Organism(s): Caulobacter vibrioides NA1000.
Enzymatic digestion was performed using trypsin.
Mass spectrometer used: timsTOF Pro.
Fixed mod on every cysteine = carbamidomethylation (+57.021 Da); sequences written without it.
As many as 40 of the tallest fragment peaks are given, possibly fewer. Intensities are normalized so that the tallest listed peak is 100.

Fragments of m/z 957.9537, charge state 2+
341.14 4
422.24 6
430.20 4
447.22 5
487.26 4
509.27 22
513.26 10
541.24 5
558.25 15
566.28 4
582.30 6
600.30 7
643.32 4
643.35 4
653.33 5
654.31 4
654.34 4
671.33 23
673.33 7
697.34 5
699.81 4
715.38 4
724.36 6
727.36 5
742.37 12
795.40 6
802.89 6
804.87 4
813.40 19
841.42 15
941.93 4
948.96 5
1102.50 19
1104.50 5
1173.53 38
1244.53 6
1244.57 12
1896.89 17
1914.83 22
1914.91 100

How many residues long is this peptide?
18 residues in total.

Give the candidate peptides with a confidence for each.
* ASAAEQLAANM(ox)NFASFQK, probability 99%

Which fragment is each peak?
422.24: y_3 | 430.20: b_5 | 509.27: y_4 | 558.25: b_6 | 653.33: b_7-H2O | 654.31: b_7-NH3 | 671.33: b_7 | 724.36: b_8-H2O | 727.36: y_6 | 742.37: b_8 | 795.40: b_9-H2O | 813.40: b_9 | 841.42: y_7 | 948.96: precursor-H2O 2+ | 1102.50: y_9 | 1173.53: y_10 | 1244.57: y_11 | 1914.91: precursor

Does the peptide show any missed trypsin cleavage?
Zero missed sites.

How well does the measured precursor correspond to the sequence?
The expected m/z is 957.9544, making the error -0.7 ppm.